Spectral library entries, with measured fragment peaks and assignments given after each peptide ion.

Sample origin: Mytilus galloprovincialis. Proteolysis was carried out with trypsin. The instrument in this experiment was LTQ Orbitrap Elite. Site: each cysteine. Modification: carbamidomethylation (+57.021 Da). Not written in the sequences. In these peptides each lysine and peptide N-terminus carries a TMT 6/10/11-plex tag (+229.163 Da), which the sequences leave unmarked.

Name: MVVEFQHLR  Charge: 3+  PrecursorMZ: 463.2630
101.070 6 = imm. Q
102.055 16 = imm. E
110.071 31 = imm. H
112.087 2 = imm. R-NH3
115.086 1
116.071 2
120.081 64 = imm. F
156.113 3
158.093 4 = y1-NH3+
165.102 4
173.150 1
175.119 36 = y1+
176.082 1
176.159 1
178.134 1
203.121 1
207.098 1
220.119 3
221.103 12
223.156 11 = int(HL-CO)
228.171 1
230.170 24 = intact tag
231.113 4
238.130 1 = int(QH-CO)
248.114 5
249.098 23
249.124 2
251.150 10 = int(HL)
251.248 6
253.242 5
253.254 5
255.248 5
257.256 7
257.268 4
259.108 1
259.262 7
259.275 5
261.269 7
266.125 4 = int(QH)
268.159 2
268.651 2 = y4-NH3++
271.177 6 = y2-NH3+
273.213 16
276.134 2 = int(FQ)
288.203 21 = y2+
298.188 1
333.216 21 = a1+
347.220 1
350.161 1
360.211 2
360.224 2
361.211 82 = b1+
362.184 3
363.208 1
378.157 1
379.208 3 = int(QHL)
390.225 2
395.184 1
396.167 2
408.236 13 = y3-NH3+
413.194 6 = int(FQH)
425.263 34 = y3+
432.284 24 = a2+
459.271 2
459.302 2
460.279 100 = b2+
479.204 1
496.231 2
507.198 1
515.358 1
518.282 2
519.265 4
524.226 1
531.353 9 = a3+
535.311 2 = y4-H2O+
536.294 18 = y4-NH3+
542.238 1 = int(EFQH)
553.322 19 = y4+
559.348 48 = b3+
660.396 10 = a4+
665.351 1
667.368 1
683.362 4 = y5-NH3+
688.391 33 = b4+
700.390 19 = y5+
789.455 1
794.394 2
807.463 2 = a5+
811.423 5 = y6-H2O+
813.407 1
829.432 9 = y6+
835.463 2 = b5+
911.470 2 = y7-NH3+
928.502 4 = y7+
1027.563 1 = y8+
Confidence: 99%